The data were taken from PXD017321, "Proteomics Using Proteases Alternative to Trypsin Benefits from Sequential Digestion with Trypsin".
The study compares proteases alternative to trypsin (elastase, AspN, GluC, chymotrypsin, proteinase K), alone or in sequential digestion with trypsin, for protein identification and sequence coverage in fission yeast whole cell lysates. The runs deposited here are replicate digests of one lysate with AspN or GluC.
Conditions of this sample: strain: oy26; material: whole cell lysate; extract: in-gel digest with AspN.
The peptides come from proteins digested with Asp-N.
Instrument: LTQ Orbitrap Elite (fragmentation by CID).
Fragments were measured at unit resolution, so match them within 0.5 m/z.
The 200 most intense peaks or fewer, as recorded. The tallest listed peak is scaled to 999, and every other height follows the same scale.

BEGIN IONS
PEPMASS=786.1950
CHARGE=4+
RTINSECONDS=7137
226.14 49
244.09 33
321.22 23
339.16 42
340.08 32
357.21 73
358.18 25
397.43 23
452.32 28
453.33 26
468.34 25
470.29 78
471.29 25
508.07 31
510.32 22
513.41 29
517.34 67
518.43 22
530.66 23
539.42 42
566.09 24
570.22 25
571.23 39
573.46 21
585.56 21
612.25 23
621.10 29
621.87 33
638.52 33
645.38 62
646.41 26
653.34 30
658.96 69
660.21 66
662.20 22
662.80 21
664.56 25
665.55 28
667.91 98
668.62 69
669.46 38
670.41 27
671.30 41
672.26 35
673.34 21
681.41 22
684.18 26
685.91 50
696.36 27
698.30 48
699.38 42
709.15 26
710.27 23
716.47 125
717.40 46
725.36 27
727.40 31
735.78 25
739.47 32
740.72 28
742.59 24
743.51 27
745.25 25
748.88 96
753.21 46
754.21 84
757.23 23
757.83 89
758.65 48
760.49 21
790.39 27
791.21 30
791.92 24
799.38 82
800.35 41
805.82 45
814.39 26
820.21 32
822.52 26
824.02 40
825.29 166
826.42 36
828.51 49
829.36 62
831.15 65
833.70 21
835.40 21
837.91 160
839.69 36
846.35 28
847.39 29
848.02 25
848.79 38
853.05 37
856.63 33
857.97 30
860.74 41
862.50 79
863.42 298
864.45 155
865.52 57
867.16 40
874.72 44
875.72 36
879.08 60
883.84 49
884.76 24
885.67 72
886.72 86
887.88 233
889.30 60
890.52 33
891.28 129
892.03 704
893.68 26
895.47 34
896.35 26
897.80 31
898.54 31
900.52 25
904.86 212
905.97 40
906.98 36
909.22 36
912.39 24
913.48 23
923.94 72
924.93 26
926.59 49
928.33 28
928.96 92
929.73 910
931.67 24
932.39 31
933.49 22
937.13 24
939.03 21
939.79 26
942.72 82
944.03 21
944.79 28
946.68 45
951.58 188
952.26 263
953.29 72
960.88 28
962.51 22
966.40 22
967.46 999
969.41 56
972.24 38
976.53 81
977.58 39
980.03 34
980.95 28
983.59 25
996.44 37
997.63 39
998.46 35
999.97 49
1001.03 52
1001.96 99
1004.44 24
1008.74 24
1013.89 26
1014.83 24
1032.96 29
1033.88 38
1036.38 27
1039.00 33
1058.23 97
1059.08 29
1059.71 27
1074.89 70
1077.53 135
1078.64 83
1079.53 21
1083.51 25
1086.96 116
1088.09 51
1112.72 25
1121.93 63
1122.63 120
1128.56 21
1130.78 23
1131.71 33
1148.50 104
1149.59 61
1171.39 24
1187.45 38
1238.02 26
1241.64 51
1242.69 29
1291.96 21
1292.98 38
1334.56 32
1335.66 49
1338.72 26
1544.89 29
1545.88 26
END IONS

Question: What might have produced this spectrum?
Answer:
- DKLLSLTKAGNVEVEPIWATIFAKALEGK (near certain, 99%)

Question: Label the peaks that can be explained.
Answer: y6 at 645.38 | y7 at 716.47 | y8 at 863.42 | y9 at 976.53 | y10 at 1077.53 | y11 at 1148.50 | y14 at 1544.89 | y15(2+) at 837.91 | y16(2+) at 886.72 | y17(2+) at 951.58 | y19(2+) at 1058.23 | y20(2+) at 1086.96 | b2 at 244.09 | b3 at 357.21 | b4 at 470.29 | b15(2+) at 799.38 | b17(2+) at 904.86 | y12(2+) or y18(3+) at 667.91 | b3 iso1 at 358.18 | b4 iso1 at 471.29 | y6 iso1 at 646.41 | y7 iso1 at 717.40 | y8 iso1 at 864.45 | y9 iso1 at 977.58 | y10 iso1 at 1078.64 | y11 iso1 at 1149.59 | y14 iso1 at 1545.88

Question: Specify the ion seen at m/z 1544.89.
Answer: m/z 1544.89 corresponds to y14, i.e. the last 14 residues (PIWATIFAKALEGK), charge 1+.

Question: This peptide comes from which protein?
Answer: Large ribosomal subunit protein P1C (rpp103, Q9UU78), residues 25 to 53.

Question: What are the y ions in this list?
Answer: y6, y7, y8, y9, y10, y11, y14, y15, y16, y17, y19 and y20.